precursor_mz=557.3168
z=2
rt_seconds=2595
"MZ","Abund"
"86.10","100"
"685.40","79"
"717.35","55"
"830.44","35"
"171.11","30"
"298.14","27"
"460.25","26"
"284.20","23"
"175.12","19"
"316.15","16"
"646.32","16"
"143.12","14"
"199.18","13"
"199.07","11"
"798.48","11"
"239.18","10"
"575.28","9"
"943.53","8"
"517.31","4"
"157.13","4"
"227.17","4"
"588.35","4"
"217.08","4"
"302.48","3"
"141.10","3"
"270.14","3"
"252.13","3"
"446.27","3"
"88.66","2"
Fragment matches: 175.12 (y(1)), 460.25 (y(4)), 575.28 (y(5)), 646.32 (y(6)), 717.35 (y(7)), 830.44 (y(8)), 943.53 (y(9)), 171.11 (b(2)), 284.20 (b(3)), 143.12 (a(2)), 199.18 (internal IL-CO), 227.17 (internal IL), 86.10 (imm(L/I))
Sequences that fit: {"VAILAADGVER": "99%"}
Modified residues: none
Theoretical neutral mass: 1112.6190 Da
Precursor mass error: +0.1 ppm
Bond coverage: 7 of 10
Order taken from the database: V1-A2, G8-E10
Likely co-fragmented peptide: ESVLPAAVTAR [z=2] - 217.08 (b(2)), 316.15 (b(3)), 446.27 (y(4)), 517.31 (y(5)), 588.35 (y(6)), 685.40 (y(7)), 798.48 (y(8))

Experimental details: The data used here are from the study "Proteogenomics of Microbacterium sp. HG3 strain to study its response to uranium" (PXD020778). The origin of the sample is Microbacterium sp. Sample details: strain: HG3. Digestion protease: trypsin. Which instrument? Q Exactive HF.